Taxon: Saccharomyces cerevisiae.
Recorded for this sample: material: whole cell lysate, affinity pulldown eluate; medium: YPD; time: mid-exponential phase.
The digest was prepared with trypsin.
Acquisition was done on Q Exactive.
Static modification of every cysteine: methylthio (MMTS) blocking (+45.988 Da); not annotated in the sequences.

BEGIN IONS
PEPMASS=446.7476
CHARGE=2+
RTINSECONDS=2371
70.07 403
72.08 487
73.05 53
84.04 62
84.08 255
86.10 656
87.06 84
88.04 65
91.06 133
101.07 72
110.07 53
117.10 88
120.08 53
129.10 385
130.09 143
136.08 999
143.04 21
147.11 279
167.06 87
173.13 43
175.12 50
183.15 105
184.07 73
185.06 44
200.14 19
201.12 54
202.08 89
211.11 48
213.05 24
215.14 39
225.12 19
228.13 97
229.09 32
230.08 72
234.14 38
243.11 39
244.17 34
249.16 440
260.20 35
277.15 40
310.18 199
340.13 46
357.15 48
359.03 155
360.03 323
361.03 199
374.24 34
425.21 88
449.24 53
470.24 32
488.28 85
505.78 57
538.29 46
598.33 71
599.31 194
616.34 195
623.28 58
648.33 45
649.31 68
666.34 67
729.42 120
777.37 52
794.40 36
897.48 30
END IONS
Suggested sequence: YLQNNIK (prob. 0.99)
Mods: none; Calculated mass: 891.4814 Da; Bond coverage: 6 of 6; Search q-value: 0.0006; Source protein: Myosin-2 (MYO2, P19524); Order taken from the database: none
Peak identities: [(147.11, "y_1"), (260.20, "y_2"), (374.24, "y_3"), (488.28, "y_4"), (616.34, "y_5"), (729.42, "y_6"), (277.15, "b_2"), (129.10, "y_1-H2O"), (130.09, "y_1-NH3"), (599.31, "y_5-NH3"), (249.16, "a_2"), (357.15, "QNN internal"), (470.24, "LQNN internal"), (84.04, "imm(Q-NH3)"), (84.08, "imm(K-NH3)"), (86.10, "imm(L/I)"), (87.06, "imm(N)"), (101.07, "imm(Q)"), (136.08, "imm(Y)")]